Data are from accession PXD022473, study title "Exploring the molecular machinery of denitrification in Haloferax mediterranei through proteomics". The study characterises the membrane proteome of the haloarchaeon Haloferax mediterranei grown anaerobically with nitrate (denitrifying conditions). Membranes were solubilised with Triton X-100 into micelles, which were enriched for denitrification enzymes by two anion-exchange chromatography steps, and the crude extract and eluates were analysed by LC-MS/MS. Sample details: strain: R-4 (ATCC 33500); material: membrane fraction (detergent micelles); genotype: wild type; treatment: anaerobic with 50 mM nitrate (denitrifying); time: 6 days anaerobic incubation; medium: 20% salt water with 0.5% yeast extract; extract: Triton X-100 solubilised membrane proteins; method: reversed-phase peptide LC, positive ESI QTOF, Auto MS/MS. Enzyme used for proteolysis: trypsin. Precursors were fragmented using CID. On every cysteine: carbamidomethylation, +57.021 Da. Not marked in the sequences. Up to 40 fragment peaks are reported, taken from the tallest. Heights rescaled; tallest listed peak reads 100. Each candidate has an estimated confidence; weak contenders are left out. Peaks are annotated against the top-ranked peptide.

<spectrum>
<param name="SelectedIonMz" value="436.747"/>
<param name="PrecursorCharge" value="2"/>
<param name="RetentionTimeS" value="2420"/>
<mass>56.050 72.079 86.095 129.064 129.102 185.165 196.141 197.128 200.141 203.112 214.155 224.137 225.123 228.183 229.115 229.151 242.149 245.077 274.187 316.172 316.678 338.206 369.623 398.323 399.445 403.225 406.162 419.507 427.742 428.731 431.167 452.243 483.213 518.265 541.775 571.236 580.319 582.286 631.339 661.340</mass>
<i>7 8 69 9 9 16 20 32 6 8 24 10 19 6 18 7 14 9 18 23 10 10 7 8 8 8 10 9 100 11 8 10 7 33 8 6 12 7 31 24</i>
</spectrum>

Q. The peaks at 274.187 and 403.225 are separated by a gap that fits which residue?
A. Here the gap is 129.038, a match for glutamate (E) with its residue mass of 129.043.

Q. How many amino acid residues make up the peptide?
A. 7 residues.

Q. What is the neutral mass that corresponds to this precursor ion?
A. Subtract 1.00728 from the m/z and multiply the result by 2: 871.479 Da.

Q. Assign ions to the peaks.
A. {"imm(V)": 72.079, "imm(L/I)": 86.095, "a2": 214.155, "b2-H2O": 224.137, "b2-NH3": 225.123, "int LD": 229.115, "b2": 242.149, "int DE": 245.077, "y2": 274.187, "y5^2": 316.172, "b3-NH3": 338.206, "y3": 403.225, "parent-H2O^2": 427.742, "b4-H2O": 452.243, "y5": 631.339}

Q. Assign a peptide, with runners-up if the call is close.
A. QLLDEVR
Confidence in the match: 0.98